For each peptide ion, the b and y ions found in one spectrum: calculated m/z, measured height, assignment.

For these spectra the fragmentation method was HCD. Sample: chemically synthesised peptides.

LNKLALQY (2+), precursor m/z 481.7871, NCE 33
182.081;1000 y1, 228.134;140 b2, 270.679;20 b5^2+, 310.140;110 y2, 327.221;30 b6^2+, 356.229;190 b3,
423.224;30 y3, 469.313;160 b4, 540.350;580 b5, 653.434;260 b6, 735.440;200 y6, 849.483;180 y7

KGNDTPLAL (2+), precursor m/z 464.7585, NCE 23
132.102;600 y1, 203.139;540 y2, 307.151;290 b6^2+, 363.693;110 b7^2+, 399.211;150 b8^2+, 413.276;70 y4,
415.194;20 b4, 516.241;150 b5, 613.294;40 b6, 726.378;1000 b7, 797.415;850 b8

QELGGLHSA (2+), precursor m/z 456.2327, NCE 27
177.087;100 y2, 258.108;150 b2, 271.140;30 y6^2+, 314.146;230 y3, 327.682;240 y7^2+, 368.193;20 b7^2+,
371.193;40 b3, 411.709;50 b8^2+, 427.230;70 y4, 484.251;230 y5, 541.273;1000 y6, 654.357;490 y7,
735.378;20 b7, 783.400;60 y8

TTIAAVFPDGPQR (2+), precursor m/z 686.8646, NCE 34
175.119;30 y1, 203.103;240 b2, 316.187;120 b3, 335.169;40 y6^2+, 387.224;140 b4, 400.230;30 y3,
408.704;40 y7^2+, 457.252;1000 y4, 458.261;200 b5, 557.329;30 b6, 572.279;40 y5, 669.331;530 y6,
816.400;540 y7, 915.468;310 y8, 916.477;70 b9, 986.505;310 y9, 1057.542;310 y10, 1170.627;60 y11

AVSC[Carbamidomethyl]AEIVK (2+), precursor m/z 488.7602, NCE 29
147.113;70 y1, 171.113;290 b2, 246.181;50 y2, 258.145;30 b3, 359.265;60 y3, 360.191;50 y6^2+,
403.707;80 y7^2+, 453.242;10 y8^2+, 488.308;50 y4, 559.345;180 y5, 719.376;130 y6, 806.408;1000 y7,
905.476;20 y8

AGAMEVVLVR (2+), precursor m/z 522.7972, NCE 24
129.066;110 b2, 175.119;140 y1, 200.103;390 b3, 274.187;160 y2, 331.143;140 b4, 387.271;260 y3,
423.249;260 y7^2+, 458.768;60 y8^2+, 460.186;180 b5, 486.340;610 y4, 487.279;30 y9^2+, 559.254;130 b6,
585.408;750 y5, 658.323;70 b7, 714.451;1000 y6, 771.407;50 b8, 845.491;390 y7, 870.475;20 b9,
916.528;70 y8, 973.550;70 y9

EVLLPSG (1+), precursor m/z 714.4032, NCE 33
163.071;50 y2, 229.118;720 b2, 260.124;1000 y3, 342.202;720 b3, 373.208;130 y4, 455.286;50 b4

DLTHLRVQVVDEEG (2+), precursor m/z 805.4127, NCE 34
205.082;80 y2, 229.118;150 b2, 330.166;40 b3, 334.124;30 y3, 418.243;50 b7^2+, 449.151;40 y4,
467.225;120 b4, 482.272;1000 b8^2+, 531.806;660 b9^2+, 548.220;20 y5, 580.309;70 b5, 581.341;200 b10^2+,
638.854;640 b11^2+, 640.833;30 y11^2+, 691.357;20 y12^2+, 703.375;230 b12^2+, 736.410;120 b6, 767.897;80 b13^2+,
835.478;100 b7, 963.537;240 b8, 1030.516;90 y9, 1062.605;220 b9, 1143.600;100 y10, 1161.674;160 b10,
1276.701;180 b11, 1280.659;60 y11, 1381.707;20 y12, 1405.743;50 b12

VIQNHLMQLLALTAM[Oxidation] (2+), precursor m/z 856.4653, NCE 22
166.053;440 y1, 237.090;680 y2, 338.138;1000 y3, 451.222;470 y4, 522.259;380 y5, 539.297;140 b9^2+,
592.320;20 b5, 595.839;320 b10^2+, 631.358;890 b11^2+, 635.343;140 y6, 687.900;300 b12^2+, 705.404;40 b6,
738.424;370 b13^2+, 748.427;50 y7, 750.389;20 y13^2+, 773.942;40 b14^2+, 836.445;80 b7, 876.486;40 y8,
964.503;80 b8, 1077.587;200 b9, 1190.671;360 b10, 1261.708;370 b11, 1374.793;470 b12, 1475.840;160 b13,
1546.877;10 b14

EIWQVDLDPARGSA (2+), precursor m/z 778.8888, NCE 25
243.134;151 b2, 429.213;151 b3, 557.272;212 b4, 558.299;909 y6, 656.340;212 b5, 657.826;485 y12^2+,
673.326;424 y7, 771.367;91 b6, 786.410;182 y8, 884.451;61 b7, 901.437;1000 y9, 1000.506;727 y10,
1128.564;273 y11, 1314.644;121 y12

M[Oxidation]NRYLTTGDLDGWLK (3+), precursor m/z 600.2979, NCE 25
147.113;226 y1, 260.197;131 y2, 291.129;119 b4^2+, 347.671;202 b5^2+, 398.195;262 b6^2+, 418.187;71 b3,
448.718;60 b7^2+, 477.229;24 b8^2+, 502.756;322 y9^2+, 503.298;286 y4, 534.743;155 b9^2+, 553.280;83 y10^2+,
581.250;345 b4, 591.285;24 b10^2+, 618.325;583 y5, 648.798;36 b11^2+, 694.334;607 b5, 731.409;381 y6,
769.404;71 y13^2+, 770.348;24 b13^2+, 795.382;524 b6, 826.426;36 y14^2+, 846.436;428 y7, 896.429;95 b7,
903.457;1000 y8, 953.451;48 b8, 1004.505;631 y9, 1068.478;119 b9, 1105.552;333 y10

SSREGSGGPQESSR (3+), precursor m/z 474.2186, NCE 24
175.119;30 y1, 262.151;30 y2, 349.183;260 y3, 352.172;890 y6^2+, 359.659;70 b8^2+, 380.683;190 y7^2+,
408.186;120 b9^2+, 409.194;20 y8^2+, 460.215;60 b4, 472.215;180 b10^2+, 478.226;580 y4, 536.736;100 b11^2+,
604.269;110 b6, 606.284;280 y5, 661.290;250 b7, 667.308;20 y13^2+, 703.337;150 y6, 718.311;1000 b8,
815.364;20 b9, 817.380;30 y8, 943.423;20 b10

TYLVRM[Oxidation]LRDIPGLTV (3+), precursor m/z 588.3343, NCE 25
118.086;240 y1, 219.134;470 y2, 265.118;10 b2, 486.292;20 y5, 582.813;50 b9^2+, 639.355;60 b10^2+,
716.392;270 b12^2+, 749.942;20 y13^2+, 772.935;1000 b13^2+, 823.458;480 b14^2+